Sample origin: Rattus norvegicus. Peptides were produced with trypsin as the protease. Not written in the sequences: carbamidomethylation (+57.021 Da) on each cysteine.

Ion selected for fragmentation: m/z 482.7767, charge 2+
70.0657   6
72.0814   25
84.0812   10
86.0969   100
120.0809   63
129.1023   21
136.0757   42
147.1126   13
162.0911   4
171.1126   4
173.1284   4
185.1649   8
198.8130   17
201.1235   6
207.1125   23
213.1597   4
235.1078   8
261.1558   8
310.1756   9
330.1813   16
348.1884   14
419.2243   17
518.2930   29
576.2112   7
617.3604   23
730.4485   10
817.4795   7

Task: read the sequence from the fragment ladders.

Precursor m/z 482.7767 at 2+ works out to 963.539 Da neutral mass.

Reading the y ions from the C-terminus, with water plus a proton (19.018) as the start:
y1 147.1126: +128.0948 = K
y2 261.1558: +114.0432 = N
y4 419.2243: +158.0685 = a gap (could be A + S, or G + T, in either order)
y5 518.2930: +99.0687 = V
y7 730.4485: +212.1555 = a gap (could be L/I + V, in either order)
y8 817.4795: +87.0310 = S
Gap between the last y ion and the whole peptide (MH+): 147.07 = F

b ions, from the N-terminus, starting at a proton (1.007):
b2 235.1078: +234.1005 = a gap (could be A + Y, or F + S, or H + P, in either order)
b3 348.1884: +113.0806 = L/I
b 617.3604: +269.1720 = a gap (could be L/I + R, in either order)
(MH+ - H2O) less the final b ion: 329.18 = a stretch of undetermined residues

b 348.1884 plus y 518.2930 differs from the neutral mass plus two protons by 99.07 = V
b 617.3604 plus y 419.2243 differs from the neutral mass plus two protons by 71.03 = A
b 617.3604 plus y 261.1558 differs from the neutral mass plus two protons by 87.04 = S

The peptide that matches is FSIVVASNK, with a calculated mass of 963.539 Da. Note that the steps do not separate L from I.

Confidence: 0.99
Peak assignments:
147.1126,y1
261.1558,y2
419.2243,y4
518.2930,y5
730.4485,y7
817.4795,y8
235.1078,b2
348.1884,b3
617.3604,b6
129.1023,y1-H2O
330.1813,b3-H2O
207.1125,a2
171.1126,internal-VA
173.1284,internal-SI-CO
185.1649,internal-IV-CO
201.1235,internal-SI
213.1597,internal-IV
72.0814,immonium V
84.0812,immonium K-NH3
86.0969,immonium L/I
120.0809,immonium F